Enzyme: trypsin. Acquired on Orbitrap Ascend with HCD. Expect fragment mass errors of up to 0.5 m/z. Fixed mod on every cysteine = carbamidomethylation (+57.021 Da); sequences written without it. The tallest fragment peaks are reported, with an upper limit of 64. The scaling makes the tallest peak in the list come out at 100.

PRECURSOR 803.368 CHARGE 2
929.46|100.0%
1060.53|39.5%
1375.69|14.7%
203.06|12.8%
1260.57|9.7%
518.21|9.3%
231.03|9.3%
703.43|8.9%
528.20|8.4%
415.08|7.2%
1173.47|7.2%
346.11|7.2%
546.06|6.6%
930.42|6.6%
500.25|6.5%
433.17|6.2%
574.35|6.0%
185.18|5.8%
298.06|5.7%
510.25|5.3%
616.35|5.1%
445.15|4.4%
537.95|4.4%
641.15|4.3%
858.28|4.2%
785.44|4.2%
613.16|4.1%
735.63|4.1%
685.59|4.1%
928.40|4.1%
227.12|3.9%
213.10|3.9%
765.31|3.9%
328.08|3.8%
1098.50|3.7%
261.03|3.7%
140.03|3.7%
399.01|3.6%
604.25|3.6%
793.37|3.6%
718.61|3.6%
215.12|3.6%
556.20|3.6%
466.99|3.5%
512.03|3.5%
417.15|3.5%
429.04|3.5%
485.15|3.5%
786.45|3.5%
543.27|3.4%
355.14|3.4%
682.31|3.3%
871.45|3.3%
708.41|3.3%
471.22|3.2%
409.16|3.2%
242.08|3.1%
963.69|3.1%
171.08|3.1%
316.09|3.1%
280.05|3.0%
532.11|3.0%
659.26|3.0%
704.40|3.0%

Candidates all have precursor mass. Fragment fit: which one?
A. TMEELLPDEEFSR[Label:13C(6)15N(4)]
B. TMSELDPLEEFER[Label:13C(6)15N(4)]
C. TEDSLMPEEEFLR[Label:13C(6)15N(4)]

Answer: C
Matched ions (b and y): 4 for A, 3 for B and 15 for C.

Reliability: very high, 99%
Peak assignments:
y1	185.18
y2	298.06
y3	445.15
y4	574.35
y5	703.43
y7	929.46
y8	1060.53
y9	1173.47
y10	1260.57
y11	1375.69
b2	231.03
b3	346.11
b4	433.17
b2-H2O	213.10
b3-H2O	328.08
b4-H2O	415.08
b5-H2O	528.20
b6-H2O	659.26
a2	203.06
a5	518.21
y5 iso1	704.40
y7 iso1	930.42